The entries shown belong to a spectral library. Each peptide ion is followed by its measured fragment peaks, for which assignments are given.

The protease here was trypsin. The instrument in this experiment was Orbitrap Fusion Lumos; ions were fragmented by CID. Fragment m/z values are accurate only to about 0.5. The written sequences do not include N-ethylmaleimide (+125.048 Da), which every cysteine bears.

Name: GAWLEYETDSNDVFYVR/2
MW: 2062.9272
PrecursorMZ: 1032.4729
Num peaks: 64
437.1 24 y3
584.0 43 y4
645.2 11
685.4 11
720.3 12 b6
788.4 12
798.1 12 y6
829.0 12
832.9 14
848.8 26
849.8 22
852.1 12
854.1 15
875.5 100 y14^2
886.0 16
902.1 10
907.1 11
911.0 14
912.5 18 y7
915.4 18
917.3 17
930.9 16
932.2 10 b8-H2O
937.8 12
941.4 10
949.8 14
953.5 20
957.4 12
958.8 15
960.0 12
988.1 13
992.3 41
996.9 22
999.5 34 y8
1001.5 14
1014.3 63
1015.4 14
1017.2 11
1023.0 12
1065.1 12
1072.3 13
1105.4 10
1114.4 27 y9
1134.8 12
1152.1 11
1215.3 27 y10
1333.5 22
1334.6 35
1344.5 21 y11
1357.7 11
1358.6 23
1359.5 26
1360.6 33
1372.2 11
1423.5 12
1424.4 19
1461.3 11
1480.6 30 b13
1507.6 24 y12
1554.5 13
1627.5 30 b14
1636.6 14 y13
1790.6 14 b15
1889.7 22 b16
How sure: secure, 99%

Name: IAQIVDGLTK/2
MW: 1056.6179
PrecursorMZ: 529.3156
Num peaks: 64
185.1 12 b2
244.1 13
313.2 40 b3
317.3 13
386.4 12
398.0 19
401.1 15 y4-NH3
405.6 12
414.3 12
416.2 12
418.2 22 y4
423.9 11
426.2 70 b4
428.1 41
429.1 24
430.4 20
437.2 69 y8^2
441.1 15
450.9 12
467.7 15
491.3 20
492.8 14
493.5 14
494.3 15
501.2 27
503.0 27
504.2 12
505.4 12
508.2 13 b5-NH3
511.1 100
512.1 67
514.1 11
517.3 27
520.2 94 precursor-H2O^2
521.6 16
522.4 18
523.3 18
579.3 45
580.2 13
586.0 12
593.5 26
594.4 38
612.0 40
617.0 11
617.6 39
619.0 12
632.2 67 y6
636.2 14
638.9 27
640.1 14
643.0 16
656.0 16
679.6 12
680.5 28
683.9 18
687.8 11
715.9 13
736.5 22
745.3 63 y7
792.3 12 b8-H2O
810.1 14
873.2 38 y8
911.2 14
944.5 15 y9
How sure: secure, 99%

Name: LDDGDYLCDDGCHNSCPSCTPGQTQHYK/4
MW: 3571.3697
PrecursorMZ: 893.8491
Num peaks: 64
401.1 4 b4
452.2 3
479.4 7
480.0 4
498.2 6 b5-H2O
514.8 3
516.0 3
564.0 4
595.0 4
632.8 3
675.5 4
676.9 3
679.2 7 b6
700.9 5
722.7 6
733.3 3
736.0 8
764.7 4
774.8 16
779.7 6
792.4 4 b7
793.4 5
813.3 13 y19^3
818.0 3
820.5 3
830.8 4
835.0 4
836.9 3 b13^2
840.5 3
861.4 4 y7
871.2 11
873.8 4
878.3 4
885.1 6
927.7 66 y21^3
958.2 16 y8
959.5 5
960.2 3
965.4 59 y22^3
1019.7 65 y16^2
1020.8 4
1049.6 4
1052.0 9
1058.1 19 y24^3
1077.1 46 y25^3
1092.3 3
1109.3 12
1110.1 4
1115.4 100 y26^3
1116.9 10
1134.8 4
1145.6 3
1148.0 6
1153.7 30
1154.7 7
1157.2 6
1162.1 13 y18^2
1177.9 4
1277.0 3 y20^2
1299.1 4
1307.9 5 b20^2
1308.6 3
1390.9 4
1640.6 4
How sure: secure, 99%